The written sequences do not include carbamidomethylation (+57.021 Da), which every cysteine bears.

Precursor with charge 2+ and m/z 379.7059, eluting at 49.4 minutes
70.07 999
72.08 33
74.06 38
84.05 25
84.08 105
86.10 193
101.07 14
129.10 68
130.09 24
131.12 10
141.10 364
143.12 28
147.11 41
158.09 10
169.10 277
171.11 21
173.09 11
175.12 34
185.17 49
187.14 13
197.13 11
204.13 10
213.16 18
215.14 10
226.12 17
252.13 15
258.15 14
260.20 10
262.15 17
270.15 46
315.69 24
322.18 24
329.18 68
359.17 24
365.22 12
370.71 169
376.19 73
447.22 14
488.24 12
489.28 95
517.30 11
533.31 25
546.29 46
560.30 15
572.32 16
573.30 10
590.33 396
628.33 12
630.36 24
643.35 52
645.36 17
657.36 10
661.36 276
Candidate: TPQIGDK
Certainty: high
Mods: none | Elemental formula: C32H55N9O12 | Monoisotopic mass: 757.3970 Da | Explained intensity: 45% | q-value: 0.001 | Protein: DNA-directed RNA polymerase I subunit RPA135 (RPA135, P22138) | Location: 910-916 | Organism: Saccharomyces cerevisiae
Explained peaks:
70.07 999 imm P
72.08 33 ?
74.06 38 a1
84.05 25 imm Q-NH3
84.08 105 imm K-NH3
86.10 193 imm L/I
101.07 14 imm Q
129.10 68 y1-H2O
130.09 24 y1-NH3
131.12 10 ?
141.10 364 ?
143.12 28 ?
147.11 41 y1
158.09 10 ?
169.10 277 ?
171.11 21 a2
173.09 11 ?
175.12 34 ?
185.17 49 ?
187.14 13 ?
197.13 11 ?
204.13 10 ?
213.16 18 ?
215.14 10 ?
226.12 17 ?
252.13 15 ?
258.15 14 ?
260.20 10 ?
262.15 17 ?
270.15 46 ?
315.69 24 ?
322.18 24 ?
329.18 68 y6^2
359.17 24 ?
365.22 12 ?
370.71 169 prec-H2O^2
376.19 73 ?
447.22 14 ?
488.24 12 ?
489.28 95 ?
517.30 11 ?
533.31 25 ?
546.29 46 ?
560.30 15 y5
572.32 16 ?
573.30 10 ?
590.33 396 ?
628.33 12 ?
630.36 24 ?
643.35 52 ?
645.36 17 ?
657.36 10 y6
661.36 276 ?

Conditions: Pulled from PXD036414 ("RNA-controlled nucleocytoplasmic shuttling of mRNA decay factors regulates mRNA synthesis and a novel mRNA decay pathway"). The sample was prepared from Saccharomyces cerevisiae. Experimental condition: treatment: anti-FLAG pull-down (bait Xrn1-FLAG); extract: SDS-PAGE in-gel tryptic digest. Peptides were produced with trypsin as the protease. How were the spectra acquired? On Q Exactive, using HCD.